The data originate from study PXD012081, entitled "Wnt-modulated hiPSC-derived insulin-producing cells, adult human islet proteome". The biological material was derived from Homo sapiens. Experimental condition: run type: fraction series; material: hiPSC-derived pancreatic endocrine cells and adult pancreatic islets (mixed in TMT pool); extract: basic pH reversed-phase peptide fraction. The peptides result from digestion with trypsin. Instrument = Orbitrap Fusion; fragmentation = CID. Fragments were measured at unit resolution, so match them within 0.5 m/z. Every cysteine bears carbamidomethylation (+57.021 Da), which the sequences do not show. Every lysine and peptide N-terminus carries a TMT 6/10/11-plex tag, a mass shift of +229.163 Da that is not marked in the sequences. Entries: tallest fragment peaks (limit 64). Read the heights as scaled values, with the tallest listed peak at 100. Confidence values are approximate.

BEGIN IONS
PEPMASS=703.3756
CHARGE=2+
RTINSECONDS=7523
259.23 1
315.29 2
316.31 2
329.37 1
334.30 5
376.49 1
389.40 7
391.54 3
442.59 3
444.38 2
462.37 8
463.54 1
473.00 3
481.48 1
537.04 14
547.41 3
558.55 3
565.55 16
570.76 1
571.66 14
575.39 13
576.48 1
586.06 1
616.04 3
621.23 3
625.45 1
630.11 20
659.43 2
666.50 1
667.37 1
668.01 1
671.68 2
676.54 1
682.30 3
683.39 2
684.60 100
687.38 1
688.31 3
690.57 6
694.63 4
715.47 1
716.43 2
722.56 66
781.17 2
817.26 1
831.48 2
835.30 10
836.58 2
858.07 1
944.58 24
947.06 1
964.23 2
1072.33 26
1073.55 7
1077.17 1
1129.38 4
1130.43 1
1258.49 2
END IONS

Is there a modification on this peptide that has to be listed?
The answer is no.

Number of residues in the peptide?
Number of residues: 10.

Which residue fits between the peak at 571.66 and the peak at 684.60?
Gap of 112.94 observed, consistent with residue mass 113.08 for leucine or isoleucine (L/I).

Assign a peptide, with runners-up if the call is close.
VLELPYQGEE [99%]

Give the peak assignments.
[(684.60, "b4"), (722.56, "y6"), (944.58, "b6"), (571.66, "b3"), (835.30, "y7"), (462.37, "y4"), (334.30, "y3"), (694.63, "p-H2O²⁺"), (442.59, "b2"), (444.38, "y4-H2O"), (463.54, "y4 iso1")]

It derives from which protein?
Leukocyte elastase inhibitor (SERPINB1, P30740), residues 216 to 225.

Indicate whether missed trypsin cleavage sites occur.
No missed sites.

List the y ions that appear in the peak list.
y3, y4, y6 and y7.